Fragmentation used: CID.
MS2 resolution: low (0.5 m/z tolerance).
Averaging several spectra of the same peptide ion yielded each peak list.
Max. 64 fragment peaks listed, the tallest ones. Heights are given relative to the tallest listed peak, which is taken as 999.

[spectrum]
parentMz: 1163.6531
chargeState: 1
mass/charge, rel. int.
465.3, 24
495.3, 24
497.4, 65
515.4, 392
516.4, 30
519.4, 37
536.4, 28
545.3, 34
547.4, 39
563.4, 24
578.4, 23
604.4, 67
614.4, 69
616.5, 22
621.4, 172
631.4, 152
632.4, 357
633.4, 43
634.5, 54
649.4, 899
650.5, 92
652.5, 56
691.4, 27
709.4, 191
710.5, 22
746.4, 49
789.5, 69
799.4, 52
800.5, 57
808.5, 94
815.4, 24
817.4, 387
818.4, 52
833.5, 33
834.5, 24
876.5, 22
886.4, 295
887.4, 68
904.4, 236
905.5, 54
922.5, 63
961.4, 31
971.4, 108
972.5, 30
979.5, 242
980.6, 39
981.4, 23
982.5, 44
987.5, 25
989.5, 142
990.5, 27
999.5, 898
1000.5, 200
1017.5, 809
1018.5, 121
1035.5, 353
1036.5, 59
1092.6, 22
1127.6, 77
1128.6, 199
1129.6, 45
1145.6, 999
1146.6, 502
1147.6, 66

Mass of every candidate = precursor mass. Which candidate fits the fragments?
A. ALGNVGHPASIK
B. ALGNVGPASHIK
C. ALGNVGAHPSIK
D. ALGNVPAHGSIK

Pick A, ALGNVGHPASIK.

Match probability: 99%
Peaks accounted for: 1145.6 p-H2O, 649.4 b(7), 999.5 b(11)-H2O, 1017.5 b(11), 515.4 y(5), 817.4 b(9), 886.4 b(10)-H2O, 979.5 y(10), 904.4 b(10), 1000.5 b(11)-H2O iso1, 709.4 y(7), 621.4 a(7), 631.4 b(7)-H2O, 989.5 a(11), 1018.5 b(11) iso1, 808.5 y(8), 650.5 b(7) iso1, 887.4 b(10)-H2O iso1, 905.5 b(10) iso1, 818.4 b(9) iso1, 980.6 y(10) iso1, 516.4 y(5) iso1, 710.5 y(7) iso1